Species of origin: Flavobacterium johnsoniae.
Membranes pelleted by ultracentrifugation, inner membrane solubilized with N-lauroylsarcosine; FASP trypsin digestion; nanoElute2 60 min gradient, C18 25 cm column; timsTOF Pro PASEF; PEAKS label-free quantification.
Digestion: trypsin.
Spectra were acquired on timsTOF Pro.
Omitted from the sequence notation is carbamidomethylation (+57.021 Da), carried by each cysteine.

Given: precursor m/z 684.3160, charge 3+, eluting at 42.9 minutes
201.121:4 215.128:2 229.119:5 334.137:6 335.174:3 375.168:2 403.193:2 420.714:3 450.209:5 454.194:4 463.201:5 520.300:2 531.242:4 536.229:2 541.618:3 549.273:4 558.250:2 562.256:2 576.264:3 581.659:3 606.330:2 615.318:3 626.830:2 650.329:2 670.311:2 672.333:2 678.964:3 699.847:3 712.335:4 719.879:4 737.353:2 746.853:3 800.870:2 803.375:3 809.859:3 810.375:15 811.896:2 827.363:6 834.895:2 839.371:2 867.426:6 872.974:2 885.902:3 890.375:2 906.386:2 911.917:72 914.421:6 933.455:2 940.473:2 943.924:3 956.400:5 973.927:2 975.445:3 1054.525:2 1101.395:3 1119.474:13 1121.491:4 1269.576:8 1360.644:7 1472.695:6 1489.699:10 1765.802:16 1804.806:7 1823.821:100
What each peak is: 335.174 (y3 +GMK), 450.209 (y4 +D), 549.273 (y5 +V), 712.335 (y6 +Y), 827.363 (y7 +D), 956.400 (y8 +E), 1119.474 (y9 +Y), 1360.644 (y11 +IK), 1489.699 (y12 +E), 809.859 (y13++ +E), 1765.802 (y14 +F), 911.917 (y15++ +G), 229.119 (b2 +DI), 562.256 (b5 +GFE), 670.311 (b11++), 800.870 (y13-H2O++), 1804.806 (y15-H2O), 943.924 (b16-H2O++), 201.121 (a2)
Likeliest peptide: DIGFEEIKYEDYVDGMK
Certainty: confident
Chemical formula: C92H135N19O32S | Calculated mass: 2049.9241 Da | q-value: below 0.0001 | Protein match: Peptidyl-prolyl cis-trans isomerase (Fjoh_3911, A5FCZ3) | Species: Flavobacterium johnsoniae | Measured neutral mass: 2049.926 Da